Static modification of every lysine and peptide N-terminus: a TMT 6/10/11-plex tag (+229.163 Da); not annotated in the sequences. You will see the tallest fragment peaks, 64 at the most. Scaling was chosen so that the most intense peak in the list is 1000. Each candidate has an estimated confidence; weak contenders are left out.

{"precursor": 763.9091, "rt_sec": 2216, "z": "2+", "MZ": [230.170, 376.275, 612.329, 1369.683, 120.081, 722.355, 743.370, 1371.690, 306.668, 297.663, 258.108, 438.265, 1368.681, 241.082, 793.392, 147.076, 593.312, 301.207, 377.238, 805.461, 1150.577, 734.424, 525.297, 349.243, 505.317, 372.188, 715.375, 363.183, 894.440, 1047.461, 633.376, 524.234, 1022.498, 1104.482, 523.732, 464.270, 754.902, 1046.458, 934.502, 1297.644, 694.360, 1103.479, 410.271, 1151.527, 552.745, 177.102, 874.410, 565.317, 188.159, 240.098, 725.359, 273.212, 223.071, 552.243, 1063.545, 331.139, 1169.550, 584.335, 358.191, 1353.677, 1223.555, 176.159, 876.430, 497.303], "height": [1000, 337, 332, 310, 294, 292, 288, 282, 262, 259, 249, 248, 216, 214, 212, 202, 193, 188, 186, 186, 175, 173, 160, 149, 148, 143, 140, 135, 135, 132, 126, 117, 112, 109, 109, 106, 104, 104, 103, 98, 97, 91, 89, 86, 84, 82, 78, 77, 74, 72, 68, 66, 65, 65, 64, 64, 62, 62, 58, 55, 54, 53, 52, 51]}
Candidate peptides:
1) FSEEATQEK, 99%
Mods: only the fixed ones; Cleavages seen: 8 of 8; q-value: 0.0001; Precursor neutral mass: 1525.804 Da
Marked peaks: Imm-F = 120.081, cleaved tag = 230.170, a1 = 349.243, y1 = 376.275, b1 = 377.238, b2 = 464.270, y2 = 505.317, a3 = 565.317, b3 = 593.312, y3 = 633.376, a4 = 694.360, b4 = 722.355, y4 = 734.424, parent-H2O++ = 754.902, b5 = 793.392, y5 = 805.461, b6-H2O = 876.430, b6 = 894.440, y6 = 934.502, b7 = 1022.498, y7 = 1063.545, y8 = 1150.577

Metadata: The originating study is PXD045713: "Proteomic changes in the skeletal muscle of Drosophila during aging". Taxonomy: Drosophila melanogaster. Sample details: run type: fraction series; strain: w1118; material: thorax (skeletal muscle), male; mixed conditions: age 1 week and 8 weeks; fraction: 6. Protease: trypsin. Acquired on Orbitrap Fusion with HCD.